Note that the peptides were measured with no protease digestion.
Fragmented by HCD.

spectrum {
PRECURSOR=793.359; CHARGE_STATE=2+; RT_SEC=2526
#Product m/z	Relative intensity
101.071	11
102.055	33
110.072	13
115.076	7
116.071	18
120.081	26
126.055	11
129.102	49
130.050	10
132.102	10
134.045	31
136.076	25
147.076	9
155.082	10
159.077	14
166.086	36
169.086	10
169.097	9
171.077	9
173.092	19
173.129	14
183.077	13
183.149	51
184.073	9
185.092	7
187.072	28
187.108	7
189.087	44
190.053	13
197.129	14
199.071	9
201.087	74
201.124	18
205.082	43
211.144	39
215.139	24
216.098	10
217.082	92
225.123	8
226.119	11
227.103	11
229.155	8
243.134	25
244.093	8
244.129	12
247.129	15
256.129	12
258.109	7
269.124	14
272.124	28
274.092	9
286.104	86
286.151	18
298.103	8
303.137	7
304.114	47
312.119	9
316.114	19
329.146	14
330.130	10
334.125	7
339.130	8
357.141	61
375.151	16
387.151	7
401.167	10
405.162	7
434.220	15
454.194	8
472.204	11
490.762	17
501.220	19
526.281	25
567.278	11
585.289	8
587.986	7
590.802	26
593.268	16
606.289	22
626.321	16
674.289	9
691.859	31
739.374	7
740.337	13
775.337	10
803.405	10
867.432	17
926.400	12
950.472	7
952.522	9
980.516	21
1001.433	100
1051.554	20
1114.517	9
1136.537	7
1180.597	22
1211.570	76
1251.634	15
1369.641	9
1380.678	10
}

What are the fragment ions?
205.082: y2 +EG, 674.289: y6, 775.337: y7 +T, 1001.433: y9 +PE, 501.220: y9²⁺, 1114.517: y10 +L, 1211.570: y11 +P, 606.289: y11²⁺, 1369.641: y13 +SA, 217.082: b2 +SE, 304.114: b3 +S, 375.151: b4 +A, 472.204: b5 +P, 585.289: b6 +L, 187.072: y2-H2O, 244.093: y3-H2O, 199.071: b2-H2O, 286.104: b3-H2O, 357.141: b4-H2O, 454.194: b5-H2O, 567.278: b6-H2O, 189.087: a2, 256.129: int(SAP), 593.268: int(PETHQ), 740.337: int(PETHQF), 101.071: imm Q, 102.055: imm E, 110.072: imm H, 120.081: imm F

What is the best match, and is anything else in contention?
SESAPLPETHQFGEG
Confidence: 90%
Other contenders: none found
Probable second peptide in the scan: ERPLNEQIAEAEAD (2+, m/z 792.88): 134.045: y1, 286.151: b2, 334.125: y3, 405.162: y4, 739.374: b6, 867.432: b7, 980.516: b8, 1051.554: b9, 1180.597: b10, 1251.634: b11, 1380.678: b12